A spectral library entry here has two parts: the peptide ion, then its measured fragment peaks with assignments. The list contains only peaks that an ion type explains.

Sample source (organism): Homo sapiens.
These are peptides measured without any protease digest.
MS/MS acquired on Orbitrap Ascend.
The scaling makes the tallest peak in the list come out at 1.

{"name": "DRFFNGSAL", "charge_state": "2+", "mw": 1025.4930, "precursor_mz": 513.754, "peaks": [[895.408,0.99,"b8"],[878.381,0.09,"b8-NH3"],[867.413,0.54,"a8"],[824.369,1.00,"b7"],[806.357,0.64,"b7-H2O"],[796.377,0.28,"a7"],[737.336,0.35,"b6"],[709.343,0.10,"a6"],[680.318,0.22,"b5"],[566.274,0.12,"b4"],[419.203,0.06,"b3"],[403.684,0.09,"b7-H2O++"],[255.110,0.07,"b2-NH3"],[203.139,0.30,"y2"],[132.102,0.43,"y1"],[120.081,0.34,"imm. F"]]}
Certainty: 99%

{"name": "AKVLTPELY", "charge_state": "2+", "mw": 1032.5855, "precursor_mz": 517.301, "peaks": [[852.520,0.60,"b8"],[834.513,0.30,"b8-H2O"],[824.529,0.11,"a8"],[739.436,1.00,"b7"],[721.425,0.24,"b7-H2O"],[711.439,0.04,"a7"],[622.308,0.33,"y5"],[610.392,0.03,"b6"],[521.261,0.51,"y4"],[513.340,0.32,"b5"],[503.251,0.04,"y4-H2O"],[495.329,0.19,"b5-H2O"],[485.344,0.05,"a5"],[442.303,0.05,"int(KVLT)"],[441.234,0.17,"int(LTPE)"],[412.292,0.29,"b4"],[395.265,0.04,"b4-NH3"],[384.297,0.06,"a4"],[341.255,0.07,"int(KVL)"],[340.187,0.26,"int(PEL)"],[328.151,0.16,"int(TPE)"],[305.700,0.03,"b6++"],[299.208,0.08,"b3"],[296.695,0.03,"b6-H2O++"],[295.165,0.33,"y2"],[281.197,0.07,"b3-H2O"],[243.134,0.03,"int(EL)"],[227.103,0.34,"int(PE)"],[215.139,0.03,"int(LT)"],[200.139,0.11,"b2"],[199.108,0.17,"int(TP)"],[182.081,0.79,"y1"],[136.076,0.45,"imm. Y"]]}
Certainty: 99%

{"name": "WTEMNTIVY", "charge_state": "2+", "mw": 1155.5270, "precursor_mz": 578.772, "peaks": [[876.399,0.14,"b7"],[859.371,0.22,"b7-NH3"],[858.381,0.17,"b7-H2O"],[763.308,0.28,"b6"],[746.286,0.20,"b6-NH3"],[745.297,0.40,"b6-H2O"],[662.259,0.09,"b5"],[476.180,0.06,"int(TEMN)"],[417.178,0.07,"b3"],[281.150,0.43,"y2"],[182.081,1.00,"y1"],[159.092,0.11,"imm. W"],[136.076,0.62,"imm. Y"]]}
Certainty: 99%

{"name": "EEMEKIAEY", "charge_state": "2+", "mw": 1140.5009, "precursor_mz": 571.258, "peaks": [[942.428,0.19,"b8-H2O"],[883.426,0.42,"y7"],[813.378,0.30,"b7-H2O"],[752.381,0.18,"y6"],[742.347,0.27,"b6-H2O"],[629.264,0.10,"b5-H2O"],[623.341,0.18,"y5"],[502.272,0.11,"int(MEKI)"],[477.231,0.32,"y4-H2O"],[442.267,0.22,"int(EKIA)"],[372.123,0.09,"b3-H2O"],[293.114,0.40,"y2-H2O"],[259.093,0.23,"b2"],[241.082,0.31,"b2-H2O"],[231.098,0.35,"a2"],[182.081,0.75,"y1"],[136.076,1.00,"imm. Y"]]}
Certainty: 99%